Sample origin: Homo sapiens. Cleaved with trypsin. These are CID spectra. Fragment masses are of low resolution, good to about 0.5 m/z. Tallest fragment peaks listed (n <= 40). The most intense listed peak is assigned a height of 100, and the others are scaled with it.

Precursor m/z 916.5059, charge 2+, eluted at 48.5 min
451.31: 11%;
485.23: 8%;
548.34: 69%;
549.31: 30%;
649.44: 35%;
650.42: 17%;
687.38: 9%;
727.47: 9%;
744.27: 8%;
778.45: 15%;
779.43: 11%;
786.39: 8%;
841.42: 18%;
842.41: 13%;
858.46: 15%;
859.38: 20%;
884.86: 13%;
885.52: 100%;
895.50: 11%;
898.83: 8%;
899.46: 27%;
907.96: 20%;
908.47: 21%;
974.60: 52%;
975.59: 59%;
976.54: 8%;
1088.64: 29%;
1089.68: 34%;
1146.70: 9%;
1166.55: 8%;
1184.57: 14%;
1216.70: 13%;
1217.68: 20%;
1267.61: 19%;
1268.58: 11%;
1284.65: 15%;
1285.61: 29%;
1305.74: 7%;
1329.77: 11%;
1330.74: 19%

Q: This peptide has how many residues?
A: Residue count: 14.

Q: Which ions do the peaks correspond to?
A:
  451.31 y1
  485.23 b5-H2O
  548.34 y2
  549.31 y2 isotope
  649.44 y3
  650.42 y3 isotope
  727.47 b7-NH3
  744.27 b7
  778.45 y4
  841.42 b8-NH3
  858.46 b8
  908.47 precursor-NH3 2+
  974.60 y6
  1088.64 y7
  1166.55 b11-NH3
  1216.70 y8
  1267.61 b12-NH3
  1268.58 b12-NH3 isotope
  1284.65 b12
  1329.77 y9

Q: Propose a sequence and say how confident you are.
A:
* NSSTIIQNPVETPK(tmtpro) (0.99)

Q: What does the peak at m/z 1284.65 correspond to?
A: What appears at m/z 1284.65 is b12, namely the first 12 residues (NSSTIIQNPVET), charge 1+.

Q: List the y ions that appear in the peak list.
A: y1, y2, y3, y4, y6, y7, y8 and y9.

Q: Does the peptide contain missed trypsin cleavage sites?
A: No site was missed.

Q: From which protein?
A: Coilin (COIL, P38432), residues 445 to 458.